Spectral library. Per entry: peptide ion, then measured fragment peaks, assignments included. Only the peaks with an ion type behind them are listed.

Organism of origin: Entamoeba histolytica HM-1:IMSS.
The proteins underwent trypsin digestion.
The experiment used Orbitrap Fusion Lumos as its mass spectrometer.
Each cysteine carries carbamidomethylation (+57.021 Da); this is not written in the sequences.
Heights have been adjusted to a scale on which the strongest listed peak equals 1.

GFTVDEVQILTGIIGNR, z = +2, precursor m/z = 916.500
{173.1284, 0.08} <int. TV-CO>
{175.1189, 0.10} <y1+>
{177.1021, 0.14} <a2+>
{183.1125, 0.02} <int. TV-H2O>
{201.1235, 0.06} <int. TV>
{205.0971, 0.15} <b2+>
{215.1024, 0.04} <int. VD>
{228.1340, 0.02} <int. VQ>
{245.0768, 0.07} <int. DE>
{288.1342, 0.29} <b3-H2O+>
{289.1580, 0.03} <y2+>
{298.1398, 0.03} <int. TVD-H2O>
{306.1447, 0.29} <b3+>
{316.1501, 0.10} <int. TVD>
{329.1566, 0.02} <y3-NH3+>
{344.1449, 0.11} <int. VDE>
{346.1832, 0.26} <y3+>
{387.2026, 0.14} <b4-H2O+>
{405.2126, 0.04} <b4+>
{442.2402, 0.03} <y4-NH3+>
{443.2123, 0.03} <int. VDEV>
{445.1925, 0.05} <int. TVDE>
{459.2675, 0.26} <y4+>
{472.2030, 0.04} <int. DEVQ>
{502.2295, 0.09} <b5-H2O+>
{520.2399, 0.04} <b5+>
{572.3502, 0.06} <y5+>
{629.3723, 0.34} <y6+>
{631.2717, 0.13} <b6-H2O+>
{649.2820, 0.07} <b6+>
{720.3541, 0.03} <a7+>
{730.3398, 0.09} <b7-H2O+>
{730.4181, 0.52} <y7+>
{748.3500, 0.05} <b7+>
{843.5037, 0.80} <y8+>
{858.3989, 0.03} <b8-H2O+>
{876.4089, 0.04} <b8+>
{956.5876, 0.52} <y9+>
{971.4827, 0.02} <b9-H2O+>
{989.4928, 0.05} <b9+>
{1066.6366, 0.06} <y10-H2O+>
{1067.6230, 0.12} <y10-NH3+>
{1084.6458, 1.00} <y10+>
{1183.7145, 0.47} <y11+>
{1294.7480, 0.03} <y12-H2O+>
{1312.7566, 0.24} <y12+>
{1409.7721, 0.03} <y13-H2O+>
{1410.7614, 0.06} <y13-NH3+>
{1427.7841, 0.61} <y13+>
{1526.8527, 0.11} <y14+>
{1627.8940, 0.04} <y15+>
How sure: 99%

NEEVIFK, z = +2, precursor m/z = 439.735
{102.0548, 0.39} <E immonium>
{120.0807, 0.56} <F immonium>
{129.1022, 0.66} <y1-H2O+>
{130.0861, 0.41} <y1-NH3+>
{147.1128, 0.82} <y1+>
{216.0978, 0.31} <a2+>
{226.0822, 0.09} <b2-H2O+>
{227.0663, 0.11} <b2-NH3+>
{244.0927, 0.19} <b2+>
{276.1706, 0.12} <y2-H2O+>
{294.1811, 1.00} <y2+>
{342.2019, 0.08} <int. EVI>
{356.1075, 0.08} <b3-NH3+>
{373.1352, 0.08} <b3+>
{407.2650, 0.45} <y3+>
{506.3335, 0.47} <y4+>
{617.3640, 0.11} <y5-H2O+>
{635.3754, 0.36} <y5+>
{764.4172, 0.07} <y6+>
How sure: 99%

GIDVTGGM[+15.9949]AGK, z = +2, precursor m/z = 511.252
{129.1021, 0.24} <y1-H2O+>
{130.0861, 0.09} <y1-NH3+>
{143.1178, 1.00} <a2+>
{147.1129, 0.19} <y1+>
{171.1128, 0.39} <b2+>
{187.1077, 0.25} <y2-NH3+>
{204.1343, 0.05} <y2+>
{275.1715, 0.10} <y3+>
{286.1396, 0.50} <b3+>
{472.2511, 0.18} <y6-CH4SO+>
{479.2281, 0.07} <y5+>
{536.2495, 0.24} <y6+>
{573.2981, 0.33} <y7-CH4SO+>
{637.2966, 0.46} <y7+>
{672.3673, 0.08} <y8-CH4SO+>
{736.3658, 0.12} <y8+>
{787.3925, 0.24} <y9-CH4SO+>
{851.3921, 0.25} <y9+>
How sure: 99%

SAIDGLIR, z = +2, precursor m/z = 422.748
{131.0814, 0.67} <a2+>
{143.1179, 0.02} <int. GL-CO>
{157.1334, 0.08} <int. AI-CO>
{158.0923, 0.02} <y1-NH3+>
{159.0764, 0.32} <b2+>
{171.1127, 0.02} <int. GL>
{175.1189, 0.14} <y1+>
{185.1287, 0.03} <int. AI>
{201.1234, 0.05} <int. ID-CO>
{229.1180, 0.05} <int. ID>
{271.1765, 0.05} <y2-NH3+>
{272.1605, 0.02} <b3+>
{286.1395, 0.07} <int. IDG>
{288.2031, 0.06} <y2+>
{399.2238, 0.02} <int. IDGL>
{401.2867, 0.02} <y3+>
{458.3087, 0.59} <y4+>
{555.3248, 0.04} <y5-H2O+>
{556.3121, 0.02} <y5-NH3+>
{573.3350, 1.00} <y5+>
{686.4180, 0.58} <y6+>
{757.4575, 0.04} <y7+>
How sure: 99%